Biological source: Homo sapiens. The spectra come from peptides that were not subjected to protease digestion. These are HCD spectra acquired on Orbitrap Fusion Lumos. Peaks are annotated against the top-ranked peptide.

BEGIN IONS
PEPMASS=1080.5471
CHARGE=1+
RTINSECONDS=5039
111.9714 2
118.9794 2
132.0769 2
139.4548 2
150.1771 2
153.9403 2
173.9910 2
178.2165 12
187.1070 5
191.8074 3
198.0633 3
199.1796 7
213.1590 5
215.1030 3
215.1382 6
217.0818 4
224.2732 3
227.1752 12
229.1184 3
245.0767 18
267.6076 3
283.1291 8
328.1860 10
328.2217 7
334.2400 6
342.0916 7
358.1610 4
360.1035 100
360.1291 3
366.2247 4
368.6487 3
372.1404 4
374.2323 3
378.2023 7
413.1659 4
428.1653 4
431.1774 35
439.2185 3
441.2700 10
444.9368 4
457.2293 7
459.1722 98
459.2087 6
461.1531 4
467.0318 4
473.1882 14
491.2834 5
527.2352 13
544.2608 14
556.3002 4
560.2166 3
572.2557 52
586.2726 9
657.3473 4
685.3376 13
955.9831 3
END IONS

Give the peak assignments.
y2 +TY (283.1291), b2 +DE (245.0767), b3 +D (360.1035), b4 +V (459.1722), b5 +I (572.2557), b6 +I (685.3376), y3-18 (378.2023), y4-18 (491.2834), a2 (217.0818), a4 (431.1774), a5 (544.2608), a6 (657.3473), int DV-28 (187.1070), int II-28 (199.1796), int VI (213.1590), int DV (215.1030), int LT (215.1382), int II (227.1752), int DVI (328.1860), int ILT (328.2217), int DVII (441.2700), int EDVI (457.2293)

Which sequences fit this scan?
#1 DEDVIILTY | very high

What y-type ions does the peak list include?
y2.

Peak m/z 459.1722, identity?
m/z 459.1722 is identified as b4, representing the first 4 residues (DEDV), charge 1+.

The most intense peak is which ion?
Ion: b3. m/z: 360.1035. Corresponds to the first 3 residues (DED), charge 1+.